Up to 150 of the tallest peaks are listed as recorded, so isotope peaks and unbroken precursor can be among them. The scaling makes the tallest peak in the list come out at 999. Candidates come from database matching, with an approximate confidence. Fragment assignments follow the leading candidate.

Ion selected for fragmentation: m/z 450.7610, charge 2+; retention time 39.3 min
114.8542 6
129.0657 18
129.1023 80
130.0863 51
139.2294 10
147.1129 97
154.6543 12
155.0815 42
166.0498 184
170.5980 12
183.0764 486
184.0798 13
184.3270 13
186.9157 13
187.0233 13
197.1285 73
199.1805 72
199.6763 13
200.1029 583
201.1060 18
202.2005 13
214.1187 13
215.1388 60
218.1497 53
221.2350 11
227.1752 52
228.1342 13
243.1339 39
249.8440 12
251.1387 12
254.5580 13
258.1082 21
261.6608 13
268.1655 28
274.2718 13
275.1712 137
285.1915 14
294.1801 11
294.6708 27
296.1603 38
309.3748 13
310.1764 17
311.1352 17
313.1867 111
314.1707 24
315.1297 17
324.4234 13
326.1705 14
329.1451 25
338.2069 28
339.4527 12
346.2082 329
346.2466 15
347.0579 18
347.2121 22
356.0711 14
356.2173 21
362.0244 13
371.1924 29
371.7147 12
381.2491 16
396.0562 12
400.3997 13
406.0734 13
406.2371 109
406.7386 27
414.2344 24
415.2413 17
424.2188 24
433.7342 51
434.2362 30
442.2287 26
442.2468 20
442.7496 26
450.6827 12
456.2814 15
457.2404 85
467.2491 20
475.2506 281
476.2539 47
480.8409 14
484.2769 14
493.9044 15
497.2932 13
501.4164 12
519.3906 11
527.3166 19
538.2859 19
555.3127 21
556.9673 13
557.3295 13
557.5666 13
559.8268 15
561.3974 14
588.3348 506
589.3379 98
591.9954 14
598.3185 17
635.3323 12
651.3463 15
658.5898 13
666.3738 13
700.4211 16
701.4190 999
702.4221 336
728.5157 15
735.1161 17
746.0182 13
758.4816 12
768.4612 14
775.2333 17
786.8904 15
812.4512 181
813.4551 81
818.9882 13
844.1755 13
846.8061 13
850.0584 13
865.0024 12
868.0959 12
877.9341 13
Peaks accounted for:
| m/z | ion |
|---|---|
| 129.0657 | int. AG |
| 129.1023 | y1-H2O |
| 130.0863 | y1-NH3 |
| 147.1129 | y1 |
| 183.0764 | b2-NH3 |
| 184.0798 | b2-NH3 iso1 |
| 199.1805 | int. LL-CO |
| 200.1029 | b2 |
| 201.1060 | b2 iso1 |
| 215.1388 | int. LE-CO |
| 218.1497 | y2 |
| 227.1752 | int. LL |
| 243.1339 | int. LE |
| 258.1082 | int. EAG |
| 275.1712 | y3 |
| 285.1915 | a3 |
| 294.6708 | y6²⁺ |
| 296.1603 | b3-NH3 |
| 313.1867 | b3 |
| 314.1707 | int. LEA |
| 329.1451 | int. EAGA |
| 338.2069 | int. LLE-H2O |
| 346.2082 | y4 |
| 347.2121 | y4 iso1 |
| 356.2173 | int. LLE |
| 371.1924 | int. LEAG |
| 406.2371 | y8-H2O²⁺ |
| 406.7386 | y8-H2O²⁺ iso1 |
| 442.2468 | prec-NH3²⁺ |
| 457.2404 | y5-H2O |
| 475.2506 | y5 |
| 476.2539 | y5 iso1 |
| 484.2769 | int. QLLE |
| 527.3166 | a5 |
| 538.2859 | b5-NH3 |
| 555.3127 | b5 |
| 588.3348 | y6 |
| 589.3379 | y6 iso1 |
| 701.4190 | y7 |
| 702.4221 | y7 iso1 |
| 812.4512 | y8-NH3 |
| 813.4551 | y8-NH3 iso1 |
Candidates, best first:
- AQLLEAGAK: very high, 99%
Theoretical neutral mass: 899.5076 Da | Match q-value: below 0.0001 | From protein: Uncharacterized protein (CHLRE_13g581650v5, A0A2K3D0E8) | Observed mass: 899.507 Da | Order not fixed by the main ion series: A1-Q2

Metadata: Sample origin: Chlamydomonas reinhardtii. Conditions of this sample: material: soluble secretome of mating gametes; extract: SDS-PAGE gel slice, tryptic digest. The peptides come from proteins digested with trypsin. Note that the instrument was Orbitrap Fusion.